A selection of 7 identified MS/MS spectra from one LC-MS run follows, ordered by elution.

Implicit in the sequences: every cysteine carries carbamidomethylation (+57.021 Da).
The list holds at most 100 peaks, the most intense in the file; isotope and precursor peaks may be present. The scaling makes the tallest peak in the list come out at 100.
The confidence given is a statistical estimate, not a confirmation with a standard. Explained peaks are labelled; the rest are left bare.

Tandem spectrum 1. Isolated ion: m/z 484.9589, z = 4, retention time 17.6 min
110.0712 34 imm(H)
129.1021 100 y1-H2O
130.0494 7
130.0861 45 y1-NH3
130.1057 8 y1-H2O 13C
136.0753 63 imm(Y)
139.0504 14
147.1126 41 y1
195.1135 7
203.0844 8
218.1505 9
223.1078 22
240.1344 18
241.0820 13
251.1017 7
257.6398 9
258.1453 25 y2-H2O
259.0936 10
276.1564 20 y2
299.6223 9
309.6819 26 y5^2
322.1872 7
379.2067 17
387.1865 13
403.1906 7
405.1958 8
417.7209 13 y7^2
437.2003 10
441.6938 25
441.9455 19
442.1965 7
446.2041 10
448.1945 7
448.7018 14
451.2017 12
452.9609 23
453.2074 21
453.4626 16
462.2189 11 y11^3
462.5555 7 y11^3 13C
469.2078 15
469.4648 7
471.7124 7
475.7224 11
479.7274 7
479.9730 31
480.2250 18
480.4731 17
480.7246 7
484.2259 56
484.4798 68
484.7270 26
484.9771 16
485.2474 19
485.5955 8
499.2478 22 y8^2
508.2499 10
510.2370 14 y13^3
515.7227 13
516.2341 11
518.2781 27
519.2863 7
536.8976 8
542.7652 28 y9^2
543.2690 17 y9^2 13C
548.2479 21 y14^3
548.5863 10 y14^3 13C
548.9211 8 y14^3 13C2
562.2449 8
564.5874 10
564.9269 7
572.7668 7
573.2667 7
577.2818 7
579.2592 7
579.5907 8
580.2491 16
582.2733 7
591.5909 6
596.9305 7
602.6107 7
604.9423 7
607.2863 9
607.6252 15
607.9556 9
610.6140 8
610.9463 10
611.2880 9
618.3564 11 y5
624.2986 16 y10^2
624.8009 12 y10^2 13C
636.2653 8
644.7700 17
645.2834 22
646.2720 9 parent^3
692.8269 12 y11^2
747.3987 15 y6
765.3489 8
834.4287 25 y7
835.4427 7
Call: M[Oxidation]M[Oxidation]NGSHYSYSESRVEK
Posterior probability: 0.99
Precursor mass error: -1.3 ppm; Share of listed intensity explained: 39%; Bonds covered: 11 of 15; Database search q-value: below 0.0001

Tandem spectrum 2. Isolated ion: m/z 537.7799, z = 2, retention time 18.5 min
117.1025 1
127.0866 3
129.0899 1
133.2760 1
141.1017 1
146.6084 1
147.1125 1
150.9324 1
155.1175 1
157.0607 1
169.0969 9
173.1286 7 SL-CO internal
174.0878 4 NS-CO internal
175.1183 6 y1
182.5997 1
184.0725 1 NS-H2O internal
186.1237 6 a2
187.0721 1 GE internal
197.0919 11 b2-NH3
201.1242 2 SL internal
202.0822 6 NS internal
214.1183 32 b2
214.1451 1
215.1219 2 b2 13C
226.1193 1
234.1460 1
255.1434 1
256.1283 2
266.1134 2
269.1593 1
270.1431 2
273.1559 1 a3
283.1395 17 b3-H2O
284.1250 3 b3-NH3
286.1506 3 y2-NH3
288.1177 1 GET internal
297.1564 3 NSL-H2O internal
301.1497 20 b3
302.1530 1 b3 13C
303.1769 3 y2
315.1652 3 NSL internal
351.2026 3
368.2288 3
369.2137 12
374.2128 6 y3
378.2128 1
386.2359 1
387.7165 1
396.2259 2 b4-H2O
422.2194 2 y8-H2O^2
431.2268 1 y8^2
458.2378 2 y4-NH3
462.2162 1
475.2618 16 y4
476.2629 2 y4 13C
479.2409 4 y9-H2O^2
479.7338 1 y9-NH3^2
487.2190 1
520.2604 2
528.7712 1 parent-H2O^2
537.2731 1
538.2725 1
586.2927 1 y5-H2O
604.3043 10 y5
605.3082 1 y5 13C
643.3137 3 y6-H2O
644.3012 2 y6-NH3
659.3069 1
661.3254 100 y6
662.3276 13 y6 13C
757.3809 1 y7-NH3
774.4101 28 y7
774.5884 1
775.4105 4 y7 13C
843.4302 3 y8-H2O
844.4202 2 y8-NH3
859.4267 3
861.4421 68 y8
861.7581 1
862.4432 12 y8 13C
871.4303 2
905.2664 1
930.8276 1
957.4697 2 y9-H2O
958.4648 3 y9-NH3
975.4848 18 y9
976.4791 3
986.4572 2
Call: VNSLGETAQR
Posterior probability: 0.99
Precursor mass error: -1.2 ppm; Share of listed intensity explained: 85%; Bonds covered: 9 of 9; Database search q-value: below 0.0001

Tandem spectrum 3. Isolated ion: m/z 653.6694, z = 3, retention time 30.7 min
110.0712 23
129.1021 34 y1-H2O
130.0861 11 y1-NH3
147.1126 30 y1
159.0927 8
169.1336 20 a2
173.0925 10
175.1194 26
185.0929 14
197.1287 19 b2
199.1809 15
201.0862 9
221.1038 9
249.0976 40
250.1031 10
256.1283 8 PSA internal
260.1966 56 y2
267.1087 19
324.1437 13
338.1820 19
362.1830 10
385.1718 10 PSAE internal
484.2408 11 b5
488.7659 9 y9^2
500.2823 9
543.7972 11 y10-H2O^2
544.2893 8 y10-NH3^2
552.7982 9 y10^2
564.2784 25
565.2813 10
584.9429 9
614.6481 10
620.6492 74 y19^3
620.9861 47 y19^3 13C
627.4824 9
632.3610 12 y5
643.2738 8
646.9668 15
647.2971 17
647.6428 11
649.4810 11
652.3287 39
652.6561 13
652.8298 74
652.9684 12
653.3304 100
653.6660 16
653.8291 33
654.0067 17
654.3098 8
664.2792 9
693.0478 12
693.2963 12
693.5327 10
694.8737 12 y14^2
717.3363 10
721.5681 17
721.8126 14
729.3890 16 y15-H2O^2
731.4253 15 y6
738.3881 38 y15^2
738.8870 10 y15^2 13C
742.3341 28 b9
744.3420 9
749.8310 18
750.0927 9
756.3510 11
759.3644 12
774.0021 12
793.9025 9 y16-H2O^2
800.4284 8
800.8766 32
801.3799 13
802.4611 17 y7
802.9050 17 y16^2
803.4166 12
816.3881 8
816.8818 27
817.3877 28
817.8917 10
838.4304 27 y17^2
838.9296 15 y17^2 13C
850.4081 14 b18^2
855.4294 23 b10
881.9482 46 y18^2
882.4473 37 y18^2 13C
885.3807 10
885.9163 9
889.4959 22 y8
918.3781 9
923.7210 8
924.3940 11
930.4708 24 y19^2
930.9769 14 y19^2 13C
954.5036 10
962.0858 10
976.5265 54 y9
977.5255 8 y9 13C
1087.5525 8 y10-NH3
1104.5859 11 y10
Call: VPSAESGGGLQSSAVKEDLK
Posterior probability: 0.99
Precursor mass error: -4.7 ppm; Share of listed intensity explained: 45%; Bonds covered: 15 of 19; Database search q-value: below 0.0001

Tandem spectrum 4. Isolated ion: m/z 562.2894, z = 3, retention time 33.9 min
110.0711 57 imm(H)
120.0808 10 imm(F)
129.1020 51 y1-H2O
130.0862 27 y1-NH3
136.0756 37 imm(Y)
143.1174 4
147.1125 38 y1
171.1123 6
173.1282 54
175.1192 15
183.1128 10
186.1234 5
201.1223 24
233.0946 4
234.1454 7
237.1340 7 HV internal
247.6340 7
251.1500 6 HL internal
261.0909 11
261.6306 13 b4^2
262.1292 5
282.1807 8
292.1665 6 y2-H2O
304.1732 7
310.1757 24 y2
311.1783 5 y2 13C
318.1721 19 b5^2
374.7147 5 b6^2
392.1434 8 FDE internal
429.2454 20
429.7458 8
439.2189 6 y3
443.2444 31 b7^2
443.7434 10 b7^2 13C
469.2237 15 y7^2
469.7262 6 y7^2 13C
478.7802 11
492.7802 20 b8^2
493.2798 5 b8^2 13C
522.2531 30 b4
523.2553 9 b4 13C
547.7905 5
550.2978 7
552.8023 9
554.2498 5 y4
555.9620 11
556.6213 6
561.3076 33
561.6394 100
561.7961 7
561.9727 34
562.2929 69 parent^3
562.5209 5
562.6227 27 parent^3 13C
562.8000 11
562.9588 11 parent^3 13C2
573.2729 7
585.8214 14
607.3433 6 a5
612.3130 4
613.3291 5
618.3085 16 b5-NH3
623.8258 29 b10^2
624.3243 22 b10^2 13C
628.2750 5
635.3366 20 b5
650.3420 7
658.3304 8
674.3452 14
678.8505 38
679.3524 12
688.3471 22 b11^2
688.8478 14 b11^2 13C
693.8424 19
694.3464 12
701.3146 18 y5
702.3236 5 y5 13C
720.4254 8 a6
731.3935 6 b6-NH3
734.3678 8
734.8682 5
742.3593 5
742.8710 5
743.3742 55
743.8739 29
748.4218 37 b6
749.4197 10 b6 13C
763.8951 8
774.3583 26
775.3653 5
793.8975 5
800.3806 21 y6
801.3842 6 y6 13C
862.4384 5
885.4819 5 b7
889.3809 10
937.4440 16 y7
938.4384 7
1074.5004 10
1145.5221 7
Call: NRNHLLHVFDEYK
Posterior probability: 0.99
Precursor mass error: -1.0 ppm; Share of listed intensity explained: 51%; Bonds covered: 9 of 12; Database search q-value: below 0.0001

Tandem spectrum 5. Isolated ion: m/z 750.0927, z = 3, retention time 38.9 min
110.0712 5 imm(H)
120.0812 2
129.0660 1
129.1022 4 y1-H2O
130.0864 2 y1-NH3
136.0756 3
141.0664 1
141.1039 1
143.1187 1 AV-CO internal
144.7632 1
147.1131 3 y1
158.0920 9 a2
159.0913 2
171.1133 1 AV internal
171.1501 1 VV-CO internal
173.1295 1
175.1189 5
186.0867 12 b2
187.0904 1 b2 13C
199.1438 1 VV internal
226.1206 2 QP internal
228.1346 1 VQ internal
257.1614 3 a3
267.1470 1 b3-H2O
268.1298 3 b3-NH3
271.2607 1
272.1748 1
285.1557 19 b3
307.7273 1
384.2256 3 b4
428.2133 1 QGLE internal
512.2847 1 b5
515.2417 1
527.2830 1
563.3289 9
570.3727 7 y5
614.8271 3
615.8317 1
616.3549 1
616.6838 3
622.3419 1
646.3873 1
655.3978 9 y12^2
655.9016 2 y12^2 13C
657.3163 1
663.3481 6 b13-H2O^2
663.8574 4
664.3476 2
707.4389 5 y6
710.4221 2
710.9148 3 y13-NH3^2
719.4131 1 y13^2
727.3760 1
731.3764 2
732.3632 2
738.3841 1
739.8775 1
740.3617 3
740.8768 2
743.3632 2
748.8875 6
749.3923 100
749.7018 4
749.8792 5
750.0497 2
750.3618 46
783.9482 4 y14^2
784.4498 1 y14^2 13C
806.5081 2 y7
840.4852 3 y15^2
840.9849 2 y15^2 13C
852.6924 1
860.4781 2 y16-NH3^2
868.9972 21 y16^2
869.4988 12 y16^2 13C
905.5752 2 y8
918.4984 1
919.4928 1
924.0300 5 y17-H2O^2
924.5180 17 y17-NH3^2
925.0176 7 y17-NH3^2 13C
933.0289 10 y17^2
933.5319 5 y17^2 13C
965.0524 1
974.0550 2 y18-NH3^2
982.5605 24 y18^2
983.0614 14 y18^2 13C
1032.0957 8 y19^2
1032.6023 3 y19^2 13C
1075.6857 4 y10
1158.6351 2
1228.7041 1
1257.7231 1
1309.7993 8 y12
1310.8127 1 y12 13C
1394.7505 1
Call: NAVVQGLEQPHGLVVHPLRGK
Posterior probability: 0.99
Precursor mass error: -1.7 ppm; Share of listed intensity explained: 53%; Bonds covered: 14 of 20; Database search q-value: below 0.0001

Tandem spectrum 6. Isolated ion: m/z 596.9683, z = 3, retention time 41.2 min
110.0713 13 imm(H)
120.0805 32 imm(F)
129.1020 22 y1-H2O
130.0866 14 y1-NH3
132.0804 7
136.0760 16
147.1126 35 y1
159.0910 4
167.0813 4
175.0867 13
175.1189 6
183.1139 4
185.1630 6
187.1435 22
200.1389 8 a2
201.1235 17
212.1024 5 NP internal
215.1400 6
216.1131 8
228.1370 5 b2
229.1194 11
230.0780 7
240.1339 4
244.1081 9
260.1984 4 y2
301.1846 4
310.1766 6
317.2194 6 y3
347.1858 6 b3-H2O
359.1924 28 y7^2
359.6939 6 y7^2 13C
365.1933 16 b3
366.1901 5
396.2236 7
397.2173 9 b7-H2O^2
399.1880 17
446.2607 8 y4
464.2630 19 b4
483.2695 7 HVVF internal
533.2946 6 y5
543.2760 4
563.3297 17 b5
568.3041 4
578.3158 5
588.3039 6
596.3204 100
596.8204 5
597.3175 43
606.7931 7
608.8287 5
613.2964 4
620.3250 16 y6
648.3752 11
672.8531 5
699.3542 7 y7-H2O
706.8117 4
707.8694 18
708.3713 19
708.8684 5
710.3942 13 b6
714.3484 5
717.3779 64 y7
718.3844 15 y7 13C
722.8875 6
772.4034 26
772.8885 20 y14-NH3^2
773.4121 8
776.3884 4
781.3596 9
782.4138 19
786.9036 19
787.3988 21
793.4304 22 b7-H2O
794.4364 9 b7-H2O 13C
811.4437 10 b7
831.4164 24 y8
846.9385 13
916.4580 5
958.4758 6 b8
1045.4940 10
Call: NLHVVFTM[Oxidation]NPSSEGLK
Posterior probability: 0.99
Precursor mass error: -2.5 ppm; Share of listed intensity explained: 45%; Bonds covered: 14 of 15; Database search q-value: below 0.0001

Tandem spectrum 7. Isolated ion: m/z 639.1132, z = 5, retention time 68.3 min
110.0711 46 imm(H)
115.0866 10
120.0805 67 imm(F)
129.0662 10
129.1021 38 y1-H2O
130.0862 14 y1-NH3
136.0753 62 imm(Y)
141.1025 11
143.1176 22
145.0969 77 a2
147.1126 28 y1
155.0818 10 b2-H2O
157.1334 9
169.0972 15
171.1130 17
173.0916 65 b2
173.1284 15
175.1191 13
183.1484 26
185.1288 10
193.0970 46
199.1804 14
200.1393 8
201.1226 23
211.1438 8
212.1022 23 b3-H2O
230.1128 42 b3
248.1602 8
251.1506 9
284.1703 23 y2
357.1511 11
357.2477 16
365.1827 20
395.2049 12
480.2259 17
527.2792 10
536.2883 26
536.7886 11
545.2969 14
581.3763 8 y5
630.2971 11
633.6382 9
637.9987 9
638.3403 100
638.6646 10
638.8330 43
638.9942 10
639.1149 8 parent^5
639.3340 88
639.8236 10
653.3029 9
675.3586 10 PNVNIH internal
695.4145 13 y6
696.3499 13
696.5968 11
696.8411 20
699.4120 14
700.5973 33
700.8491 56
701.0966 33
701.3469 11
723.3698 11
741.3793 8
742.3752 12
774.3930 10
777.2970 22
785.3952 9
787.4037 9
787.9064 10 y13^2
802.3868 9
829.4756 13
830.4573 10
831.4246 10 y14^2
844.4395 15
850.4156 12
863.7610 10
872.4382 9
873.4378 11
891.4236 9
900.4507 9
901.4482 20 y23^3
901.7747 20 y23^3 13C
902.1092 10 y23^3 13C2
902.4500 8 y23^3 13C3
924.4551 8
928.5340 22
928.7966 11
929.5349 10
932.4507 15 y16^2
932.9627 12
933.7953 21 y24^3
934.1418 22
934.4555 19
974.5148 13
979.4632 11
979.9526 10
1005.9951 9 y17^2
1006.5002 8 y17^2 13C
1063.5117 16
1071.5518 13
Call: TAGYPNVNIHNFTTSWRDGM[Oxidation]AFNALIHK
Posterior probability: 0.90
Precursor mass error: -3.5 ppm; Share of listed intensity explained: 35%; Bonds covered: 12 of 27; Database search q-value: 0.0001

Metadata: Species listed for the study: Homo sapiens and Mus musculus. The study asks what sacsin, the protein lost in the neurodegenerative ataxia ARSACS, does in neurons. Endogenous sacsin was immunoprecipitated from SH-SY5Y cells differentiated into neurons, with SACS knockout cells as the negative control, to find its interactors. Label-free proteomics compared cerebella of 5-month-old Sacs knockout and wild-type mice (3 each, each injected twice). Conditions of this sample: strain: C57BL/6; material: cerebellum; genotype: Sacs knockout; extract: whole tissue lysate (8 M urea); method: Orbitrap Exploris 480. Proteolytic enzyme: trypsin. The fragmentation method was HCD.